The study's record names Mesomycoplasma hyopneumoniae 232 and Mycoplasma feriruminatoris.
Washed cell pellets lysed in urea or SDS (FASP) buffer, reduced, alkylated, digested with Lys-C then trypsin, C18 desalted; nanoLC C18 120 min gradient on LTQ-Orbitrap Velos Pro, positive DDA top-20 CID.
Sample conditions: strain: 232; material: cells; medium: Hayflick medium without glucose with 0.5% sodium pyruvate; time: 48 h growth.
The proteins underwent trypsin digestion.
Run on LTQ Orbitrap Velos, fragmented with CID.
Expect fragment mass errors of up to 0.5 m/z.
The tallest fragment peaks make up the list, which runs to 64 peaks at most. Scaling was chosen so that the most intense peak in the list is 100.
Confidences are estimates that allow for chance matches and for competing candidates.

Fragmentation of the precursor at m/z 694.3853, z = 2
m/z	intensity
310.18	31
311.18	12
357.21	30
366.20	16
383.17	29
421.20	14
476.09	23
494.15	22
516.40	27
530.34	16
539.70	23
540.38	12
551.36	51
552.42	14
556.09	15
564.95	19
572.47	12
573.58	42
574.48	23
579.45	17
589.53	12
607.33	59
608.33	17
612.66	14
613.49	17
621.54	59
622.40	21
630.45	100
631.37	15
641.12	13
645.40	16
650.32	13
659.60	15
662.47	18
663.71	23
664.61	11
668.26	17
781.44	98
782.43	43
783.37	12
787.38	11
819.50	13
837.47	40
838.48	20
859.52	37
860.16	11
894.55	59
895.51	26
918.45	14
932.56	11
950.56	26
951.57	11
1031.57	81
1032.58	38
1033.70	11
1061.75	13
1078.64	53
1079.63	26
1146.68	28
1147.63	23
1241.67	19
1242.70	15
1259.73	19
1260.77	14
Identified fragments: 310.18 [y2]; 357.21 [b3]; 421.20 [y3-17]; 494.15 [b4]; 516.40 [y8^2]; 551.36 [y4]; 552.42 [y4 13C]; 607.33 [b5]; 608.33 [b5 13C]; 621.54 [b10^2 or y10-18^2]; 630.45 [y10^2]; 781.44 [y6]; 782.43 [y6 13C]; 819.50 [b7-18]; 837.47 [b7]; 838.48 [b7 13C]; 894.55 [y7]; 895.51 [y7 13C]; 932.56 [b8-18]; 950.56 [b8]; 951.57 [b8 13C]; 1031.57 [y8]; 1032.58 [y8 13C]; 1078.64 [b9]; 1079.63 [b9 13C]; 1146.68 [y9]; 1147.63 [y9 13C]; 1241.67 [b10]; 1259.73 [y10]; 1260.77 [y10 13C]
Interpretation: KLDHLTELQYK
Match confidence: confident, 99%
Mods: none
Chemical formula: C63H102N16O19
Calculated monoisotopic mass: 1386.7507 Da
Mass error: +3.8 ppm
Intensity explained: 65%
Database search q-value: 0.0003
Source protein: peptide-methionine (R)-S-oxide reductase (pmsR, Q600B0)